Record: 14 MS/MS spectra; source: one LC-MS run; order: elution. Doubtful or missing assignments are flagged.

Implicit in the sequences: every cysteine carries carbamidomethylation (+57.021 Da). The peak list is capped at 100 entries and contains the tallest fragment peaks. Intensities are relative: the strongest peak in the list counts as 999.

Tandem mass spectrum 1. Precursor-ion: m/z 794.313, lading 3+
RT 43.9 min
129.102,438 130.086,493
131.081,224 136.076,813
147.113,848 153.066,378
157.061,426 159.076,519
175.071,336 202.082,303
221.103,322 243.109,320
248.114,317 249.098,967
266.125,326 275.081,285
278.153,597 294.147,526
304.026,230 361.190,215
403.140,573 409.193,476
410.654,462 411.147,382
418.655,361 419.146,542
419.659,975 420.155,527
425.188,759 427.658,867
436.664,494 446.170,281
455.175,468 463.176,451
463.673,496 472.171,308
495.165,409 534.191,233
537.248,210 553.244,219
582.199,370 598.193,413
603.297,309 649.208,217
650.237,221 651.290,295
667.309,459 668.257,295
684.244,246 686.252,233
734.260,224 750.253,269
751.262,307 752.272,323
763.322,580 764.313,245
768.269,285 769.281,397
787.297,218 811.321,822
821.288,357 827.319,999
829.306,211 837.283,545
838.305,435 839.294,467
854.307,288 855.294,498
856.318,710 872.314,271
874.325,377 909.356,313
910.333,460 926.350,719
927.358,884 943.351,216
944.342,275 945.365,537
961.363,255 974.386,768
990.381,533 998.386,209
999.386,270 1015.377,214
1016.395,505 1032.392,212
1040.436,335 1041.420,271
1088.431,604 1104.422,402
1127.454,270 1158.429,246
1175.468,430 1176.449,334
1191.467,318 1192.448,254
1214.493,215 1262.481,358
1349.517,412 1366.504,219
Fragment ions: 249.10 [b2-NH3]; 147.11 [y1]; 811.32 [y6]; 136.08 [imm. Y]; 974.39 [y7]; 1088.43 [y8]; 278.15 [y2]; 403.14 [int(CNQ)]; 436.66 [b8-H2O²⁺]; 130.09 [y1-NH3]; 409.19 [y3]; 129.10 [y1-H2O]; 1175.47 [y9]; 598.19 [b5-NH3]; 1349.52 [y11]; 1262.48 [y10]; 266.13 [b2]; 248.11 [b2-H2O]; 651.29 [y5]; 944.34 [b9-NH3]; 872.31 [b8-H2O]; 961.36 [b9]; 684.24 [b6-H2O]; 1158.43 [y9-NH3]; 943.35 [b9-H2O]; 1015.38 [b10-NH3]; 1032.39 [b10]; 537.25 [y4]
Suggested sequence: QHM(ox)DSSTSAASSSNYCNQMMK
Confidence: 99%
Formula: C91H145N29O38S4
Calculated monoisotopic mass: 2379.9188 Da
Observed mass: 2379.917 Da
Residues whose order the peaks leave open: Q1-H2, M3-A9

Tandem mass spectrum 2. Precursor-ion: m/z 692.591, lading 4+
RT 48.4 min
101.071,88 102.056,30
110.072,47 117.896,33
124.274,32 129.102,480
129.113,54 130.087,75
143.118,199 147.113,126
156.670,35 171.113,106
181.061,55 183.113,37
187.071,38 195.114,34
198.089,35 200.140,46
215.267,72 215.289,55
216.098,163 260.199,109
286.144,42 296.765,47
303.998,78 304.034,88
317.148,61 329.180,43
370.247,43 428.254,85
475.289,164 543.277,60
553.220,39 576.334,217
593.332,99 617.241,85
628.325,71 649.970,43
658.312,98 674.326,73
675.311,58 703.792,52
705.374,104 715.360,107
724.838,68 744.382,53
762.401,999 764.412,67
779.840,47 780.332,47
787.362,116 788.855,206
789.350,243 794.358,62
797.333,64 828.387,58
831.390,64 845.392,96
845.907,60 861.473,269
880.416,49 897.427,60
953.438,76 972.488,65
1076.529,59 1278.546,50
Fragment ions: none
Suggested sequence: no reliable match
Observed mass: 2766.335 Da

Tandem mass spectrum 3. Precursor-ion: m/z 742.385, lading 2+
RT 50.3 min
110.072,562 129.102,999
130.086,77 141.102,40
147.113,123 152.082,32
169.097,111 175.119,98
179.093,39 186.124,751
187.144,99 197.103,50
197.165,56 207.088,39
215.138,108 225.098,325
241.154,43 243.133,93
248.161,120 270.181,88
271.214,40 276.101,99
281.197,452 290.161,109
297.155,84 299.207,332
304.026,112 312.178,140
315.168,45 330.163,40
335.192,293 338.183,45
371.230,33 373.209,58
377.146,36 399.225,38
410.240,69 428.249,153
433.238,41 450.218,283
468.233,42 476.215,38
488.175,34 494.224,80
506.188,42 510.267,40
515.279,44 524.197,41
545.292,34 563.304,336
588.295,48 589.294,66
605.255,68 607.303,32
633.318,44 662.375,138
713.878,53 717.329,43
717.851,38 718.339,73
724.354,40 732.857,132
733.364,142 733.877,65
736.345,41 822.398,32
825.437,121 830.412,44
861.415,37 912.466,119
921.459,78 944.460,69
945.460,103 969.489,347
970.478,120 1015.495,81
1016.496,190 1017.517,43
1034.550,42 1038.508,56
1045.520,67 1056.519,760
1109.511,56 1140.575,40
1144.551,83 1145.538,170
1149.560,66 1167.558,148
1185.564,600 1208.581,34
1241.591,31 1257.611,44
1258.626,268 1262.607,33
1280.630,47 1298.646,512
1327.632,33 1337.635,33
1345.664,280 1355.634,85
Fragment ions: none
Suggested sequence: no confident match
Observed mass: 1482.755 Da
Several fragments fit a peptide of similar m/z: HSLEANIEFEHR (2+, m/z 741.36): 175.12 [y1]; 225.10 [b2]; 312.18 [y2]; 338.18 [b3]; 717.33 [y5]; 830.41 [y6]; 944.46 [y7]; 1015.50 [y8]

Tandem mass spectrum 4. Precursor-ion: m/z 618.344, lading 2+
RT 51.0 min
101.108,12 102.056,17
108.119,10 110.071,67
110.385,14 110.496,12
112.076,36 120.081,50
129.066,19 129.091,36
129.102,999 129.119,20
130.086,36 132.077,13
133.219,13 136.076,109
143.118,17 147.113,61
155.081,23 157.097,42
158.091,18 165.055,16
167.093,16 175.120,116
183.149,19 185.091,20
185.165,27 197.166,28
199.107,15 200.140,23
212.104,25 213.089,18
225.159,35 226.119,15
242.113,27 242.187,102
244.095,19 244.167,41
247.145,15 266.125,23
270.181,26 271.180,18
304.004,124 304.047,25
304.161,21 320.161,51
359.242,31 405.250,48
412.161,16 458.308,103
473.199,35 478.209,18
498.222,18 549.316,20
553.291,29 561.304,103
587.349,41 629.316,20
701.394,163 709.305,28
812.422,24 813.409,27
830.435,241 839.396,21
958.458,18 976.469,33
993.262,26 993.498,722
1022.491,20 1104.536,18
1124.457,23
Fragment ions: none
Suggested sequence: no confident match
Observed mass: 1234.673 Da

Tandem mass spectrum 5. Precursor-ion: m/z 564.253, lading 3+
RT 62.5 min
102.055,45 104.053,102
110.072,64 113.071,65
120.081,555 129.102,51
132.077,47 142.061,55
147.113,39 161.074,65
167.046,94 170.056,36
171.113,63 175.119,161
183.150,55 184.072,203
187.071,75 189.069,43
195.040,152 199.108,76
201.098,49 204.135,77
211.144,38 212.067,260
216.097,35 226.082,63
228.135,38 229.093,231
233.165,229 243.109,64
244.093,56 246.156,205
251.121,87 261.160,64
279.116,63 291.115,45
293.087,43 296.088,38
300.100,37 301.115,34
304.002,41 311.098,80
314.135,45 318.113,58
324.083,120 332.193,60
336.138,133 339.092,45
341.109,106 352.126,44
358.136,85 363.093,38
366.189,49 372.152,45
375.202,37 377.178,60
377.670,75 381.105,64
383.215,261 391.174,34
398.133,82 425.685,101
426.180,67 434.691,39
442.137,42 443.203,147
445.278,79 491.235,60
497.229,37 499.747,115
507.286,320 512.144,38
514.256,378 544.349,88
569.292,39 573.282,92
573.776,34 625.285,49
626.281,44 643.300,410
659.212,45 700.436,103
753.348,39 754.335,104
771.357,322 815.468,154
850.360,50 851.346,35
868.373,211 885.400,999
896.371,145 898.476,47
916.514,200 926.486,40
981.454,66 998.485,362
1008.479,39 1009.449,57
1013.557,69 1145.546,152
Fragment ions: 885.40 [y7]; 120.08 [imm. F]; 643.30 [y5]; 514.26 [y4]; 998.49 [y8]; 771.36 [y6]; 383.22 [y3]; 212.07 [b2-NH3]; 229.09 [b2]; 233.17 [int(FI-CO)]; 868.37 [y7-NH3]; 246.16 [y2]; 175.12 [y1]; 1145.55 [y9]; 443.20 [y7²⁺]; 336.14 [int(GMF)]; 499.75 [y8²⁺]; 341.11 [b3-NH3]; 754.34 [y6-NH3]; 104.05 [imm. M]; 573.28 [y9²⁺]; 251.12 [int(MF-CO)]; 358.14 [b3]; 398.13 [b4-NH3]; 377.67 [y6-NH3²⁺]; 187.07 [int(EG)]; 981.45 [y8-NH3]; 161.07 [int(GM-CO)]; 261.16 [int(FI)]; 110.07 [imm. H]; 243.11 [int(NQ)]; 226.08 [int(NE-H2O)]; 279.12 [int(MF)]; 491.24 [y8-NH3²⁺]; 377.18 [y6-H2O²⁺]; 318.11 [int(EGM)]; 244.09 [int(NE)]; 201.10 [a2]; 366.19 [y3-NH3]; 625.29 [y5-H2O]; 372.15 [int(NQE)]; 102.06 [imm. E]; 189.07 [int(GM)]; 753.35 [y6-H2O]; 434.69 [y7-NH3²⁺]; 228.14 [int(IN)]; 375.20 [int(FIN)]; 497.23 [y4-NH3]; 300.10 [int(EGM-H2O)]; 216.10 [int(NE-CO)]; 301.12 [int(NEG)]
Suggested sequence: NNEGMFINQEMHAR
Confidence: 99%
Formula: C69H107N23O23S2
Calculated monoisotopic mass: 1689.7352 Da
Observed mass: 1689.737 Da
Residues whose order the peaks leave open: G4-M5
Probably mixed in: IPTDGVVLQGK (2+, m/z 563.83): 147.11 [y1]; 204.14 [y2]; 211.14 [b2]; 332.19 [y3]; 445.28 [y4]; 544.35 [y5]; 700.44 [y7]; 815.47 [y8]; 916.51 [y9]; 1013.56 [y10]

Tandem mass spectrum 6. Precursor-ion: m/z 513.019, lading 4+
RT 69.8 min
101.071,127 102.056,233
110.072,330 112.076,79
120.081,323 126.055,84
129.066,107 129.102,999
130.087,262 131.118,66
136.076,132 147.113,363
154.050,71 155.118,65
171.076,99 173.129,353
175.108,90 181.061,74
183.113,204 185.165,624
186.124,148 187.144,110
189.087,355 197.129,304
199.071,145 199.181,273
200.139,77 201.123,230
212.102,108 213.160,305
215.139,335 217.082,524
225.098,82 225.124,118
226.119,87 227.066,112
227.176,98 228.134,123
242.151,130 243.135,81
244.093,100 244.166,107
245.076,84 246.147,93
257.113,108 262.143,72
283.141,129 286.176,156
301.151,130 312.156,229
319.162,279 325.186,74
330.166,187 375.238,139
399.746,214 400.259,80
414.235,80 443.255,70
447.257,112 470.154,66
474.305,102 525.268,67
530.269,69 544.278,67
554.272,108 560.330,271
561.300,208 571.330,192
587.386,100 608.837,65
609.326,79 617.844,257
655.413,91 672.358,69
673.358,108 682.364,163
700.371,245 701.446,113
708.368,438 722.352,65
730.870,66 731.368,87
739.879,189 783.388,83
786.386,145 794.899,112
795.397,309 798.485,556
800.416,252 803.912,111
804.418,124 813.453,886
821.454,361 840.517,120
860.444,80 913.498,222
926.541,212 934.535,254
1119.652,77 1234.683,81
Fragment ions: none
Suggested sequence: unassigned
Observed mass: 2048.047 Da

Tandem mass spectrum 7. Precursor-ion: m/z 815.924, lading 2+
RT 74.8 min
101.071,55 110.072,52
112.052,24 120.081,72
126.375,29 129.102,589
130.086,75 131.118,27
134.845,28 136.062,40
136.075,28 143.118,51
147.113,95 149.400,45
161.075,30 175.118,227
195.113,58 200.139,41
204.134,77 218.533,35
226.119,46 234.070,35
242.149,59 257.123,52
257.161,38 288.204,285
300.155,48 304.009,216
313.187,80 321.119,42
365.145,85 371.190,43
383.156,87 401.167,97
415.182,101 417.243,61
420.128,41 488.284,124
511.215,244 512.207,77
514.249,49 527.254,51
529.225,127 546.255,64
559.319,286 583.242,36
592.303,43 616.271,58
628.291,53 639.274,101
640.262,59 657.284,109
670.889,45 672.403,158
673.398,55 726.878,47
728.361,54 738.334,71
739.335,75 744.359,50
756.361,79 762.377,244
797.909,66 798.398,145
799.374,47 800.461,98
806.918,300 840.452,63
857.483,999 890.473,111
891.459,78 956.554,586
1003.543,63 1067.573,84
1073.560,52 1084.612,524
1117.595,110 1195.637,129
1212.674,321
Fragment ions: 129.10 [y1-H2O]; 806.92 [prec-H2O²⁺]; 762.38 [y7]; 890.47 [y8]; 1117.60 [y10]; 415.18 [b4]; 147.11 [y1]; 130.09 [y1-NH3]; 120.08 [imm. F]; 1003.54 [y9]; 101.07 [imm. Q]; 628.29 [b6]; 744.36 [y7-H2O]; 514.25 [b5]; 300.16 [b3]; 257.16 [y2-H2O]
Suggested sequence: ADIDVNIKPGEFGQK
Confidence: 90%
Formula: C72H115N19O24
Calculated monoisotopic mass: 1629.8362 Da
Observed mass: 1629.833 Da
Residues whose order the peaks leave open: A1-I3, P9-Q14

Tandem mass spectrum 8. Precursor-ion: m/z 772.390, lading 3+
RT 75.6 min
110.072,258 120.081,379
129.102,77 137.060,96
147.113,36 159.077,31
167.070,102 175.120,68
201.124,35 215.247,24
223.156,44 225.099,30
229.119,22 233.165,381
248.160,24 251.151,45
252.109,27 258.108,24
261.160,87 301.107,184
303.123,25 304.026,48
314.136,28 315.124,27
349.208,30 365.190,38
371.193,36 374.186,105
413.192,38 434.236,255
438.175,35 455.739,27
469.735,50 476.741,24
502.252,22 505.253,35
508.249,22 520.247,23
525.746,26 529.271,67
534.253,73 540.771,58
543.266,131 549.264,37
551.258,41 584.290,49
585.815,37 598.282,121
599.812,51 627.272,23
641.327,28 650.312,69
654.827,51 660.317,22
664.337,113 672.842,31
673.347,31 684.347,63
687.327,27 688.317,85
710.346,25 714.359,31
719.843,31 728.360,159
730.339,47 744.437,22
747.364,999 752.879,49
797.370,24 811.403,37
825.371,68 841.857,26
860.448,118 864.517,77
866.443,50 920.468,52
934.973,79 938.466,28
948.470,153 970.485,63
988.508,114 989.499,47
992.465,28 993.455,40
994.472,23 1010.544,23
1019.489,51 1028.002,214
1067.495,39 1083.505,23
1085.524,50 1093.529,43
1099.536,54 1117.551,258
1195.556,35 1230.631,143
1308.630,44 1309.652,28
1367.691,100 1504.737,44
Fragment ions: none
Suggested sequence: unknown
Observed mass: 2314.148 Da

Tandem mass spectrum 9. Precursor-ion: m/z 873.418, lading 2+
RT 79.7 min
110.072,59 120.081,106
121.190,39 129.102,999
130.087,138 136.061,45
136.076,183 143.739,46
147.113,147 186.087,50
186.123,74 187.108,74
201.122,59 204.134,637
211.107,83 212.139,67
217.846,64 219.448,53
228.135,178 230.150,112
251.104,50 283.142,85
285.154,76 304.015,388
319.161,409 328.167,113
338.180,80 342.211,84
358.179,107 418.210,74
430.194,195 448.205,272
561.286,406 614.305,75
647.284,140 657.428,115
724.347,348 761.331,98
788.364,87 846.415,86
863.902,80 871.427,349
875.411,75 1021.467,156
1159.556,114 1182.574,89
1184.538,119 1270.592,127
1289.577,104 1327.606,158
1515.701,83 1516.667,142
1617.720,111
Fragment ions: none
Suggested sequence: unknown
Observed mass: 1744.821 Da

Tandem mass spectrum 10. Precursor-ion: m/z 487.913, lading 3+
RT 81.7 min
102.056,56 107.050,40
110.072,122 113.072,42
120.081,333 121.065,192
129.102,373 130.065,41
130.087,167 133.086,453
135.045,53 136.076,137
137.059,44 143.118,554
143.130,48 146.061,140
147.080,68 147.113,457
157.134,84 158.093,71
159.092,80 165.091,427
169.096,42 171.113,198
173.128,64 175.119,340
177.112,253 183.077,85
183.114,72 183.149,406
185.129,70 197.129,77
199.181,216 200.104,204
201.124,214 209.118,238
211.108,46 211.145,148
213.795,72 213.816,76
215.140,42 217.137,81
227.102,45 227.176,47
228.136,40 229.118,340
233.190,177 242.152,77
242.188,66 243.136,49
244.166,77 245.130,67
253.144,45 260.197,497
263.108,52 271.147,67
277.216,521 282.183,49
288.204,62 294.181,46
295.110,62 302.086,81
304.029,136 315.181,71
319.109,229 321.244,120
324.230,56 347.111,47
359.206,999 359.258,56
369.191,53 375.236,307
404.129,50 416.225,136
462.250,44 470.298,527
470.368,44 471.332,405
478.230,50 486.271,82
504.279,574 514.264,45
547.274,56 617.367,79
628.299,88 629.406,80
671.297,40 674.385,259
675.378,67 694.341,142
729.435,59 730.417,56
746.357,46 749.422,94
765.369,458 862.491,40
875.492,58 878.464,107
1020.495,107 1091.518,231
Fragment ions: none
Suggested sequence: unassigned
Observed mass: 1460.717 Da

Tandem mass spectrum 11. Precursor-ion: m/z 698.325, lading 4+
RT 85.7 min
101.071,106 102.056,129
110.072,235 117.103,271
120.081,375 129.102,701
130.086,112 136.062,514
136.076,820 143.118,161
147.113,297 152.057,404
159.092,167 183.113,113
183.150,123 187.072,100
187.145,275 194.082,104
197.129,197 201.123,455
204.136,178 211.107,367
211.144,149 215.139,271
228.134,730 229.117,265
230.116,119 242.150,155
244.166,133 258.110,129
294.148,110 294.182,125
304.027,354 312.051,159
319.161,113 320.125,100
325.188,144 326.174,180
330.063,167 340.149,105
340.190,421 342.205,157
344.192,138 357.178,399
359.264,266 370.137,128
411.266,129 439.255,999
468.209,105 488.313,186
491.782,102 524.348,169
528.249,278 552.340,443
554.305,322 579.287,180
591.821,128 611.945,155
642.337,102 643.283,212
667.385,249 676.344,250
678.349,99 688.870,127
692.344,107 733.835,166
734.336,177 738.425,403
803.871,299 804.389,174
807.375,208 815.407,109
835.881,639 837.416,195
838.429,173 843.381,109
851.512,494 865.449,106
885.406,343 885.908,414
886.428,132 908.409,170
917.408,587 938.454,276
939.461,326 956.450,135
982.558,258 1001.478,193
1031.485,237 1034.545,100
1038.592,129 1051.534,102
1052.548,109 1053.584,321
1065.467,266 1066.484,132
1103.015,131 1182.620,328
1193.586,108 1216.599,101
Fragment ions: 136.08 [imm. Y]; 228.13 [b2]; 129.10 [y1-H2O]; 835.88 [y15²⁺]; 917.41 [y16²⁺]; 885.91 [y16-CH4SO²⁺ iso1]; 357.18 [b3]; 120.08 [imm. F]; 211.11 [b2-NH3]; 885.41 [y16-CH4SO²⁺]; 939.46 [b10-H2O iso1]; 147.11 [y1]; 528.25 [y4]; 938.45 [b10-H2O]; 1065.47 [y9]; 110.07 [imm. H]; 643.28 [y5]; 807.38 [y14²⁺]; 734.34 [y13²⁺ iso1]; 908.41 [y16-H2O²⁺]; 733.84 [y13²⁺]; 611.95 [y16³⁺]; 344.19 [int(ASKG)]; 1103.02 [y21²⁺]; 102.06 [imm. E]; 294.18 [y2]; 130.09 [y1-NH3]; 843.38 [b9]; 815.41 [y7-CH4SO]; 101.07 [imm. Q]; 340.15 [b3-NH3]; 1216.60 [y11-CH4SO]; 320.13 [int(GFD)]; 678.35 [y6-CH4SO]
Suggested sequence: VQEVEGSGGIYGFDASKGEHVDSM(ox)FK via the M+1 peak
Confidence: 90%
Formula: C121H181N31O43S
Calculated monoisotopic mass: 2788.2650 Da
Observed mass: 2789.271 Da (M+1 peak)
Residues whose order the peaks leave open: V1-Q2, V4-E5, G6-G9, D14-K17, G18-V21, S23-M24

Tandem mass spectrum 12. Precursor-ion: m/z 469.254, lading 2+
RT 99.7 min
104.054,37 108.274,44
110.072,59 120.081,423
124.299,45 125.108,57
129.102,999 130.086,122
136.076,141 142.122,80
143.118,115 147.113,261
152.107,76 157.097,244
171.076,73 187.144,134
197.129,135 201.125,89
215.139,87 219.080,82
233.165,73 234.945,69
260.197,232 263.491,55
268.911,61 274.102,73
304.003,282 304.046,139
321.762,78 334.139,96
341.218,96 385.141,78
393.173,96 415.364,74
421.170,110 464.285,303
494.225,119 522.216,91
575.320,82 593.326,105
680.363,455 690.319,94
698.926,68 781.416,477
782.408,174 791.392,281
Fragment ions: none
Suggested sequence: unassigned
Observed mass: 936.493 Da

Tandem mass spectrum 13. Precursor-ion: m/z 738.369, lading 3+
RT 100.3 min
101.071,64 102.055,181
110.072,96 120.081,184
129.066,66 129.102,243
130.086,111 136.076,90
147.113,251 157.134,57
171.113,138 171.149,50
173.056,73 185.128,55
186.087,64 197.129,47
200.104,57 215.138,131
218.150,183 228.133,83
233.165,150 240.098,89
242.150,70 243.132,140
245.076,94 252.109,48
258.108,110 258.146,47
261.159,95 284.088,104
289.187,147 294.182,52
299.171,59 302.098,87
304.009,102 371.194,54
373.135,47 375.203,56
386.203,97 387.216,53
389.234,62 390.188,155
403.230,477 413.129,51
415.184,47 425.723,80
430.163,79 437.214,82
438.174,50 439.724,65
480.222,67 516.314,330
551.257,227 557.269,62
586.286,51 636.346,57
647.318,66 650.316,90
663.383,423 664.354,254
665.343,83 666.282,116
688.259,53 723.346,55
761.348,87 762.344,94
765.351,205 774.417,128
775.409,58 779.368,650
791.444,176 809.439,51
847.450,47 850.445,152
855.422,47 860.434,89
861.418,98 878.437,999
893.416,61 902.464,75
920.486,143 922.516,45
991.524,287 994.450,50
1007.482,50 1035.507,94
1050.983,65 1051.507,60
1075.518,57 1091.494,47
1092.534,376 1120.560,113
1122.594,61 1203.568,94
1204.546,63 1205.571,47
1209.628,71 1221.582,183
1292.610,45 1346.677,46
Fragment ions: none
Suggested sequence: unknown
Observed mass: 2212.085 Da

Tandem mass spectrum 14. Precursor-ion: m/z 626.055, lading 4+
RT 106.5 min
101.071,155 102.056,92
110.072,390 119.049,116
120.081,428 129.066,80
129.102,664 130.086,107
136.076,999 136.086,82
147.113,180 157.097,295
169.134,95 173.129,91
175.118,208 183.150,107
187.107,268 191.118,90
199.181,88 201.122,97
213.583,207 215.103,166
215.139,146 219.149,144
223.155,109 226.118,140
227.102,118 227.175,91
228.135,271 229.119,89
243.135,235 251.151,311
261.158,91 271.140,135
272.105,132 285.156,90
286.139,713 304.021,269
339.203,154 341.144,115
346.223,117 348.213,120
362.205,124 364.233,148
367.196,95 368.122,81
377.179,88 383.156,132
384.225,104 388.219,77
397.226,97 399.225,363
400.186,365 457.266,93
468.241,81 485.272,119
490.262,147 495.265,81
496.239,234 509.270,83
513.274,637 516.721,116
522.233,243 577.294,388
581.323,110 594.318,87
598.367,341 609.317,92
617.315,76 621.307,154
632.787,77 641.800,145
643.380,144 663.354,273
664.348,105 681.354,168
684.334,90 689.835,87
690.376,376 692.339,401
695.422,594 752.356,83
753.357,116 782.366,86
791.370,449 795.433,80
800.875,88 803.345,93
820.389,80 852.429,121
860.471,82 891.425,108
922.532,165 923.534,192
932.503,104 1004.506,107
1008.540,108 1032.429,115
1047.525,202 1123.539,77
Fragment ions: none
Suggested sequence: unidentified
Observed mass: 2500.191 Da

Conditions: Sample source (organism): Helicobacter cinaedi CCUG 18818 = ATCC BAA-847. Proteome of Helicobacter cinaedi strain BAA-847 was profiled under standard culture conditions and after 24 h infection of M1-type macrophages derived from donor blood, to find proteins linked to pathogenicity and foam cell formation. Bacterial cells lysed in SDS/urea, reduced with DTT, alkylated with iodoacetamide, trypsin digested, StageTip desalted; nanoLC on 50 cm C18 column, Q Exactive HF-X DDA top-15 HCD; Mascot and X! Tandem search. Sample conditions: strain: ATCC BAA-847. Enzymatic digestion was performed using trypsin.